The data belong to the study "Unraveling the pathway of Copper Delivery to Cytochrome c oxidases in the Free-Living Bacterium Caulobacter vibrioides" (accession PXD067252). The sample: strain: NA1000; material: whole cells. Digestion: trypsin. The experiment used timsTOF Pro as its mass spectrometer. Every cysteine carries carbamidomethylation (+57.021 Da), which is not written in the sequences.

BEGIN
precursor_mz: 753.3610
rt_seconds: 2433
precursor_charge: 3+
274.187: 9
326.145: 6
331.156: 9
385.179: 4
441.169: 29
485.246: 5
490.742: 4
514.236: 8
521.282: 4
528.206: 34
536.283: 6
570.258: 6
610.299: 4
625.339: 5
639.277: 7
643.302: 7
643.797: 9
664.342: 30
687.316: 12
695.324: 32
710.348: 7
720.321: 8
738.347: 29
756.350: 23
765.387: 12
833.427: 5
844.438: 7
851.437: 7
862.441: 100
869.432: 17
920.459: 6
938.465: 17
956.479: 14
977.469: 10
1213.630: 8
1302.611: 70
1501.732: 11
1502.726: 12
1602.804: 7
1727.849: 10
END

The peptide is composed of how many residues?
It has 21 residues.

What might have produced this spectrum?
- TTFYGSVLSPNNDPTGAFDVR: 99%

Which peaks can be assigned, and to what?
y2: 274.187
y4: 536.283
y6: 664.342
y7: 765.387
y8: 862.441
y9: 977.469
y12: 1302.611
y13^2+: 695.324
y14: 1502.726
b5: 570.258
b7: 756.350
b8: 869.432
b9: 956.479
y8-18: 844.438
y12-17^2+: 643.302
y17-18: 1727.849
b6-18: 639.277
b7-18: 738.347
b8-18: 851.437
b9-18: 938.465
PNN internal: 326.145